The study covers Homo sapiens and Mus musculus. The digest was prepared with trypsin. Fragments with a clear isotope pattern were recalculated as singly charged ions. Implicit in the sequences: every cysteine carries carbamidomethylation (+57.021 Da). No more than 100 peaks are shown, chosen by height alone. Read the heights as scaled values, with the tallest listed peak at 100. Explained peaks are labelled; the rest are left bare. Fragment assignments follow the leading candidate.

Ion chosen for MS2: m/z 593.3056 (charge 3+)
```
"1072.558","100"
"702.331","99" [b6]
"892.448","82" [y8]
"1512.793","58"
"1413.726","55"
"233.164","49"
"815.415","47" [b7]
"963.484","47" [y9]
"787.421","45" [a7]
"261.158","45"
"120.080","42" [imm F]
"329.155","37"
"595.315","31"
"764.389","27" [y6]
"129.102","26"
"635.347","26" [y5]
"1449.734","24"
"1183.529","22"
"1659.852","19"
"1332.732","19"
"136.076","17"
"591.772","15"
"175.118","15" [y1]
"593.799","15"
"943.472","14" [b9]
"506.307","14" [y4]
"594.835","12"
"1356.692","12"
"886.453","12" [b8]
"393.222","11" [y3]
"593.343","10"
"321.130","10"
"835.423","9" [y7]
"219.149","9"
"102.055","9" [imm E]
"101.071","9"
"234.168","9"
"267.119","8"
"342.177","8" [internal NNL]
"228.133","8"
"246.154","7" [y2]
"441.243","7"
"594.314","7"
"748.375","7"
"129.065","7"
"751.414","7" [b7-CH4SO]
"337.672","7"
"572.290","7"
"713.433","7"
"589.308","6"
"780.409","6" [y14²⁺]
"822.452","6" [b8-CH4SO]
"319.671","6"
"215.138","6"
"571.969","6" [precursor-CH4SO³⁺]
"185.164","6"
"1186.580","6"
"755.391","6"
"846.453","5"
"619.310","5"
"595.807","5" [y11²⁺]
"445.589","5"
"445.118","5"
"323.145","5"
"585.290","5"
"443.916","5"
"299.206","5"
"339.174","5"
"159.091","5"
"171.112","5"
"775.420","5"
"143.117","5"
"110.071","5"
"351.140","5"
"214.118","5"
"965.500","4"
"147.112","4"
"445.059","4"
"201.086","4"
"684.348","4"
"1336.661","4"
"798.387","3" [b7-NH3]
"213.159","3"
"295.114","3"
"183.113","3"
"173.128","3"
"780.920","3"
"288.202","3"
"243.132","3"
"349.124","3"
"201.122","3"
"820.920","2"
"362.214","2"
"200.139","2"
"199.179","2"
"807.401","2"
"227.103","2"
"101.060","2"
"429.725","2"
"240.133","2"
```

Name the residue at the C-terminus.
Arginine, symbol R.

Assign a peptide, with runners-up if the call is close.
M[Oxidation]AVRNNLAGAEELFAR, 0.99

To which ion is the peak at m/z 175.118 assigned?
At m/z 175.118 the ion is y1, which denotes the last residue (R), charge 1+.

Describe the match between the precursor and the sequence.
The deviation from the calculated m/z of 593.3053 is +0.5 ppm.